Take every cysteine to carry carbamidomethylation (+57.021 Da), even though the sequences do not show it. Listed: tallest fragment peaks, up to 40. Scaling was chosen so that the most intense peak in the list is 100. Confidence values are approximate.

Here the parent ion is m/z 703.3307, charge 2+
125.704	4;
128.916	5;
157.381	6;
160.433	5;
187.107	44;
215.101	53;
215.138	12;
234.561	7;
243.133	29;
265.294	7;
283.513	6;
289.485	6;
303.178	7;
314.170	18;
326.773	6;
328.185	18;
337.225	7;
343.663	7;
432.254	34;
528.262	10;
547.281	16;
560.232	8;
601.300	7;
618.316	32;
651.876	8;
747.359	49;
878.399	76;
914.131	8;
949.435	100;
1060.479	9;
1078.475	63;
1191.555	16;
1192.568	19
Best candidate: DVLEAMQ(+0.98)ADSGIR
Estimated probability: 99%
Mods: deamidation on Q7 | Molecular formula: C57H96N16O23S | Theoretical neutral mass: 1404.6555 Da | Precursor error: -6.1 ppm | Explained intensity: 84% | Bond coverage: 8 of 12 | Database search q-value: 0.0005 | Order taken from the database: D1-V2, S10-R13
Fragment matches: a2 187.107 | b2 215.101 | LE-CO internal 215.138 | LE internal 243.133 | LEA internal 314.170 | b3 328.185 | y4 432.254 | b5 528.262 | y5 547.281 | y6 618.316 | y7 747.359 | y8 878.399 | y9 949.435 | y10 1078.475 | y11 1191.555 | y11 iso1 1192.568

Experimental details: Cleaved with trypsin. The spectra come from Orbitrap Fusion Lumos, and fragmentation was by HCD.